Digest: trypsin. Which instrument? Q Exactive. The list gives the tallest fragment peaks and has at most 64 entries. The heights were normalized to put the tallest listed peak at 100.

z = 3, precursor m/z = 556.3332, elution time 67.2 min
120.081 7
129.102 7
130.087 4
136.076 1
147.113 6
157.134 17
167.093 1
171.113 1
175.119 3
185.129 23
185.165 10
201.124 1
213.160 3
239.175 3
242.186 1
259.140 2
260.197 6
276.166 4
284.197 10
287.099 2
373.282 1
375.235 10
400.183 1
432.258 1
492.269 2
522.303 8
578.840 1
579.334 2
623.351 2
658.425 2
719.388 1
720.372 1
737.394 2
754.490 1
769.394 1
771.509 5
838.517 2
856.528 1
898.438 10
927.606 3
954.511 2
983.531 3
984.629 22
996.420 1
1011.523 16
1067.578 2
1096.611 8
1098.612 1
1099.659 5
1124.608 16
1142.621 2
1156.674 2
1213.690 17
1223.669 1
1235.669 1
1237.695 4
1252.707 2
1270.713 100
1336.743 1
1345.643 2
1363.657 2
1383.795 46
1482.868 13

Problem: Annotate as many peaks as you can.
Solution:
- 147.113: y1 +K
- 260.197: y2 +L
- 373.282: y3 +I
- 658.425: y5 +RE
- 771.509: y6 +L
- 927.606: y8 +GV
- 984.629: y9 +G
- 1156.674: y11 +GD
- 578.840: y11^2+
- 1213.690: y12 +G
- 1270.713: y13 +G
- 1383.795: y14 +I
- 1482.868: y15 +V
- 185.129: b2 +AL
- 284.197: b3 +V
- 129.102: y1-H2O
- 130.087: y1-NH3
- 242.186: y2-H2O
- 754.490: y6-NH3
- 1252.707: y13-H2O
- 157.134: a2
- 171.113: int IG
- 185.165: int LV-CO
- 213.160: int LV
- 287.099: int GGGD

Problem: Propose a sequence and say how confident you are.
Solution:
1. ALVIGGGDGGVLREILK (0.99)

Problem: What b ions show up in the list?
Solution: b2 and b3.

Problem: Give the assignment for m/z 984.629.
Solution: Assignment for m/z 984.629: y9, i.e. the last 9 residues (GGVLREILK), charge 1+.

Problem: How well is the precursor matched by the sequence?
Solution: Computed m/z 556.3332, giving 0.0 ppm error.